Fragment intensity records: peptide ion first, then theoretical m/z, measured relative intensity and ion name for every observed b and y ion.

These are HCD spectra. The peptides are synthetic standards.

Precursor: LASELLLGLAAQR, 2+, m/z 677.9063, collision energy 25
175.119|4% y1
185.128|7% b2
272.160|4% b3
303.178|5% y2
374.215|17% y3
401.203|9% b4
445.252|25% y4
477.808|1% y9++
514.287|16% b5
558.336|15% y5
585.846|5% y11++
615.357|100% y6
621.364|1% y12++
627.371|27% b6
728.441|54% y7
740.455|25% b7
797.477|9% b8
841.525|37% y8
910.561|9% b9
954.609|13% y9
981.598|7% b10
1052.635|2% b11
1083.652|4% y10
1170.684|10% y11
1180.694|2% b12
1241.721|1% y12

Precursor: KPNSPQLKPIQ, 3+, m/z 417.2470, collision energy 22
147.076|31% y1
226.155|4% b2
262.645|3% b5++
299.700|1% y5++
326.674|12% b6++
340.198|5% b3
357.213|11% y3
383.216|1% b7++
412.255|5% y7++
427.230|21% b4
447.264|5% b8++
455.771|1% y8++
485.308|14% y4
495.790|14% b9++
524.283|9% b5
552.332|100% b10++
598.392|31% y5
652.341|15% b6
726.451|2% y6
765.425|12% b7
893.520|7% b8

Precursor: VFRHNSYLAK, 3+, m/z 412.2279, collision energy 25
147.113|24% y1
166.121|1% y3++
202.126|1% b3++
218.150|16% y2
247.144|2% b2
247.652|1% y4++
270.656|11% b4++
291.168|1% y5++
327.677|15% b5++
331.234|10% y3
348.190|3% y6++
371.193|31% b6++
403.245|5% b3
416.719|3% y7++
452.725|34% b7++
494.297|11% y4
494.770|27% y8++
509.267|26% b8++
540.304|12% b4
544.785|13% b9++
568.304|100% y9++
581.329|10% y5
654.347|2% b5
695.372|5% y6
741.379|3% b6
832.431|1% y7
904.442|5% b7
1017.526|1% b8

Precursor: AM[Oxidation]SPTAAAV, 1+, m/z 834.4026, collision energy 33
189.123|14% y2
219.080|62% b2
306.112|74% b3
331.198|12% y4
403.165|23% b4
504.212|20% b5
529.298|100% y6
575.249|40% b6
616.330|32% y7
646.286|52% b7
717.324|21% b8

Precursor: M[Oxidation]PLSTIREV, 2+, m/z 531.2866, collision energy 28
118.086|2% y1
245.095|23% b2
247.129|1% y2
358.180|23% b3
403.230|12% y3
408.226|3% b7++
409.243|1% y7++
445.212|5% b4
457.769|21% y8++
472.747|8% b8++
516.314|20% y4
546.259|1% b5
617.362|29% y5
704.394|100% y6
815.444|1% b7
817.478|46% y7
914.531|34% y8
944.487|1% b8

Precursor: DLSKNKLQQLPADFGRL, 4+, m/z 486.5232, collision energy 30
132.102|28% y1
229.118|33% b2
246.650|18% y4++
288.203|4% y2
304.164|3% y5++
316.150|6% b3
345.224|94% y3
388.208|14% y7++
390.228|3% b10+++
400.237|4% b7++
464.267|8% b8++
492.293|100% y4
528.296|42% b9++
584.838|55% b10++
607.320|99% y5
668.883|7% b12++
678.357|30% y6
726.396|19% b13++
775.410|15% y7
799.467|3% b7
927.526|5% b8
1168.668|3% b10

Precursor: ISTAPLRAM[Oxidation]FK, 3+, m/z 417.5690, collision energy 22
147.113|1% y1
201.123|7% b2
294.181|1% y2
302.171|1% b3
391.223|1% y6++
439.749|11% y7++
441.217|1% y3
475.268|7% y8++
512.254|1% y4
525.792|45% y9++
552.797|1% b10++
569.308|100% y10++
668.355|1% y5
781.439|1% y6
878.492|2% y7
949.529|1% y8

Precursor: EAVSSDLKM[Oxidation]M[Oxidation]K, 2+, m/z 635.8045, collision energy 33
147.113|26% y1
201.087|100% b2
300.155|19% b3
441.184|20% y3
486.230|45% y8++
535.765|30% y9++
562.752|29% b10++
569.279|18% y4
884.422|48% y7
971.454|69% y8
1124.496|17% b10

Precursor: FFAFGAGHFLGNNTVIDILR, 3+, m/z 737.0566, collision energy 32
175.119|19% y1
288.203|10% y2
295.144|100% b2
315.203|1% y5++
366.181|47% b3
401.287|32% y3
513.250|9% b4
516.314|26% y4
548.274|1% b10++
629.398|60% y5
690.828|2% b13++
728.466|34% y6
741.352|3% b14++
756.420|9% y13++
784.931|6% y14++
820.449|6% y15++
829.514|14% y7
835.389|4% b8
848.960|21% y16++
922.494|24% y17++
943.557|9% y8
958.013|44% y18++
982.457|4% b9
1031.547|7% y19++
1057.600|6% y9
1095.541|2% b10
1114.621|29% y10
1152.562|2% b11
1227.706|19% y11
1266.605|2% b12
1374.774|15% y12

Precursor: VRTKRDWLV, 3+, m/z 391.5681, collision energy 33
118.086|24% y1
231.170|2% y2
256.177|2% b2
321.214|6% b5++
357.224|1% b3
378.727|100% b6++
471.767|37% b7++
485.319|1% b4
528.309|15% b8++
537.314|2% y8++
688.378|1% y5
756.448|1% b6
942.527|1% b7

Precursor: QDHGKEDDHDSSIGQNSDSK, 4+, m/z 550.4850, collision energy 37
147.113|10% y1
234.145|48% y2
349.172|19% y3
436.204|22% y4
550.247|100% y5
589.229|16% b10++
632.745|14% b11++
676.261|24% b12++
735.327|28% y7

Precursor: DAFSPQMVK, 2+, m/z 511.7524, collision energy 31
147.113|16% y1
187.071|37% b2
246.181|7% y2
301.670|21% y5++
334.140|14% b3
345.186|4% y6++
377.222|14% y3
418.720|2% y7++
421.172|4% b4
505.280|8% y4
602.333|100% y5
689.365|85% y6
836.433|57% y7

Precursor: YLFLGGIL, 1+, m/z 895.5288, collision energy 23
277.155|11% b2
302.207|1% y3
359.229|3% y4
424.223|41% b3
472.313|23% y5
537.307|21% b4
594.329|18% b5
619.381|23% y6
651.350|58% b6
732.465|3% y7
764.434|100% b7

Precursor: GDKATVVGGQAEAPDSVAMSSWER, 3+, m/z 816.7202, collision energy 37
175.119|50% y1
372.188|10% b4
490.241|8% y3
572.304|15% b6
577.273|16% y4
664.305|36% y5
671.372|12% b7
785.415|17% b9
795.345|48% y6
866.383|100% y7
913.474|10% b10
965.451|18% y8
1052.483|42% y9
1167.510|20% y10
1264.563|63% y11
1335.600|13% y12